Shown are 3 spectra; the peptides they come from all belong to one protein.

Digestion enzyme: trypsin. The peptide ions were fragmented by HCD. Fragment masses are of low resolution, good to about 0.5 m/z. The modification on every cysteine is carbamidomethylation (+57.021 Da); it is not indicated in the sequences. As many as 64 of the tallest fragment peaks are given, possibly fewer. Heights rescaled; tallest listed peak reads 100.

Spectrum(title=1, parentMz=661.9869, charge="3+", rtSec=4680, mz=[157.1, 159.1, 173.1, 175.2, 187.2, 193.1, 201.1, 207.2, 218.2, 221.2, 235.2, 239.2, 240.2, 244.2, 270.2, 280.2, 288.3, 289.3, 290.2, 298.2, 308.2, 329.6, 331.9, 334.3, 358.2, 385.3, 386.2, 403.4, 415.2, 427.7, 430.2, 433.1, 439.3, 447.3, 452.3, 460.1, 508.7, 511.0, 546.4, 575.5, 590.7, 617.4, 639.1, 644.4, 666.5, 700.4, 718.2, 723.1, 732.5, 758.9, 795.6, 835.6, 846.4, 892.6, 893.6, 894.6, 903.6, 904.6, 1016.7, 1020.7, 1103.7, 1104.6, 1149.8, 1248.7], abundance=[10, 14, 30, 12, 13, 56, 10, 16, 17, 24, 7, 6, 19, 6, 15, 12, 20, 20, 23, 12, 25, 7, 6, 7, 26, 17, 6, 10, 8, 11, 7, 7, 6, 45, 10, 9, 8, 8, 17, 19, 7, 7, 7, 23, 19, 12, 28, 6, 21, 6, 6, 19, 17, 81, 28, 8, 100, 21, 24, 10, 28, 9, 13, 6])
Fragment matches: 159.1 -> imm(W) | 175.2 -> y1 | 288.3 -> a2 | 298.2 -> b2-H2O | 385.3 -> b3-H2O | 386.2 -> b3-H2O M+1 | 403.4 -> b3 | 452.3 -> y3 | 460.1 -> y11+++ | 511.0 -> y8++ | 575.5 -> y9++ | 666.5 -> y5 | 718.2 -> y12++ | 795.6 -> y6 | 835.6 -> b7 | 892.6 -> y7 | 893.6 -> y7 M+1 | 1020.7 -> y8 | 1149.8 -> y9 | 1248.7 -> y10
Proposed peptides: {"EWSFGEVEKPETINYR": "99%"}

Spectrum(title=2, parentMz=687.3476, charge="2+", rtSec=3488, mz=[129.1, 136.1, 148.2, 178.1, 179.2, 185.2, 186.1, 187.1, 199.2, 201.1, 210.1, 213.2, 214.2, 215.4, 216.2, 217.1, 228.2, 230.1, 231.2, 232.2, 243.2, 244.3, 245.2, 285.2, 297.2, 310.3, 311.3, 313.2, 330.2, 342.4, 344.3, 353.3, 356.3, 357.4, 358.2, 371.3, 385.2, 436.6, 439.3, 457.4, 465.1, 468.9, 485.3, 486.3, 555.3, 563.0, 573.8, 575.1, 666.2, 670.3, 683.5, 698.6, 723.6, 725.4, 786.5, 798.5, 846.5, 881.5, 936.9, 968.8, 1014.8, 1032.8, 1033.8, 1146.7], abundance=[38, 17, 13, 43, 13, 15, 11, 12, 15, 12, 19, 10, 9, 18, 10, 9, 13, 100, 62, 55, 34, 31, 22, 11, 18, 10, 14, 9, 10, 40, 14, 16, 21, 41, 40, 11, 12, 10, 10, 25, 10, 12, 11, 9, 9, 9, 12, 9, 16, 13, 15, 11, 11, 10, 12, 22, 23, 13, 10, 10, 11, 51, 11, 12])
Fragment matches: 129.1 -> b2 | 136.1 -> imm(Y) | 210.1 -> b3-H2O | 228.2 -> b3 | 310.3 -> y2 | 342.4 -> b4 | 439.3 -> b5 or y3-H2O | 457.4 -> y3 | 683.5 -> y5 | 786.5 -> b8-H2O | 798.5 -> y6 | 1032.8 -> y8 | 1033.8 -> y8 M+1 | 1146.7 -> y9
Proposed peptides: {"GAVNPHDLLM[+15.9949]YK": "99%"}

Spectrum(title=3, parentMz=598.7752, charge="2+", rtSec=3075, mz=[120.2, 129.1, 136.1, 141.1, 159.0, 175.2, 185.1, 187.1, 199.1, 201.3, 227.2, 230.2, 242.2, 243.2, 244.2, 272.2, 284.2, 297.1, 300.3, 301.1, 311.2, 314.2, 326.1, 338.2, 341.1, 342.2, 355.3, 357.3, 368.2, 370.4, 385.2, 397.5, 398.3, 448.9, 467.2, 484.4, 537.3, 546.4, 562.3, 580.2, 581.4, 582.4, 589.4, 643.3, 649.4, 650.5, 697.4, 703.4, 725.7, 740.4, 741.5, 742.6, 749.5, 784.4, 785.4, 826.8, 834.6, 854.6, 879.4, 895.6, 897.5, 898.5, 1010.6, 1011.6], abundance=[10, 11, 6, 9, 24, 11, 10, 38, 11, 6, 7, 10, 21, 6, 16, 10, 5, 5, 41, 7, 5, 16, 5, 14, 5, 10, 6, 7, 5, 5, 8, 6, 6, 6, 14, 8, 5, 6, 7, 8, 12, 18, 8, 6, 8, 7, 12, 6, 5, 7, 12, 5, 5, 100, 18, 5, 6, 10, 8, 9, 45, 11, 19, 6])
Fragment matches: 136.1 -> imm(Y) | 159.0 -> a2 | 175.2 -> y1 | 187.1 -> b2 | 272.2 -> a3 | 300.3 -> b3 | 338.2 -> y2 | 385.2 -> a4 | 467.2 -> y3 | 582.4 -> y4 | 697.4 -> y5 | 784.4 -> y6 | 785.4 -> y6 M+1 | 879.4 -> y7-H2O | 897.5 -> y7 | 898.5 -> y7 M+1 | 1010.6 -> y8 | 1011.6 -> y8 M+1
Proposed peptides: {"GELLSDDEYR": "99%"}

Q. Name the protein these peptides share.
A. DNA-directed RNA polymerase subunit beta' (rpoC, Q9RVW0).